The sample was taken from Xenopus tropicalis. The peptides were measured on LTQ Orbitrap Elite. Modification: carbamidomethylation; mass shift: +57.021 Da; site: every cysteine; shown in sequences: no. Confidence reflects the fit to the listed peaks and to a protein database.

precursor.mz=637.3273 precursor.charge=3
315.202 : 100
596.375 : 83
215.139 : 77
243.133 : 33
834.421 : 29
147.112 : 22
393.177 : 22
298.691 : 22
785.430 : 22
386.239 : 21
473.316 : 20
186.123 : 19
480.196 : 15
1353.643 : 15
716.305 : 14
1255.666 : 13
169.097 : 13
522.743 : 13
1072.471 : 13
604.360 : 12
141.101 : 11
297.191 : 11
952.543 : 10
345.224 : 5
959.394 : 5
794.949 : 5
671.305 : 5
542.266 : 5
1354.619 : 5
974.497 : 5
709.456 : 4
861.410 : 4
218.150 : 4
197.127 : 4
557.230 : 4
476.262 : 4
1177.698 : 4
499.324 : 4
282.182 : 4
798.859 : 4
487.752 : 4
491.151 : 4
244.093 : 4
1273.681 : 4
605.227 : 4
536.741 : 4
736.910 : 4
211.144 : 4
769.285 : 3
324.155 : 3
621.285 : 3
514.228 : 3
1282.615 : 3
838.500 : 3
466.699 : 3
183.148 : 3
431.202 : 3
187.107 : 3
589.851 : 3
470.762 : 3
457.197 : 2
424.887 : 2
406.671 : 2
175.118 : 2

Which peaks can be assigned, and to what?
| m/z | ion |
|---|---|
| 147.112 | y1 +K |
| 218.150 | y2 +A |
| 315.202 | y3 +P |
| 386.239 | y4 +A |
| 499.324 | y5 +L |
| 596.375 | y6 +P |
| 298.691 | y6^2+ |
| 709.456 | y7 +L |
| 838.500 | y8 +E |
| 952.543 | y9 +N |
| 1177.698 | y11 +PK |
| 834.421 | y15^2+ |
| 243.133 | b2 +LE |
| 1072.471 | b9 |
| 536.741 | b9^2+ |
| 297.191 | y3-H2O |
| 736.910 | y14-H3PO4^2+ |
| 785.430 | y15-H3PO4^2+ |
| 974.497 | b9-H3PO4 |
| 487.752 | b9-H3PO4^2+ |
| 215.139 | a2 |
| 141.101 | int(AP-CO) |
| 169.097 | int(AP) |
| 183.148 | int(LP-CO) |
| 211.144 | int(LP) |
| 244.093 | int(NE) |
| 282.182 | int(PLA) |
| 324.155 | int(EPP) |
| 491.151 | int(PPES[Phospho]) |
| 716.305 | int(PPES[Phospho]PK) |

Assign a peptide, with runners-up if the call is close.
1. LEPPES[Phospho]PKNELPLAPAK | very high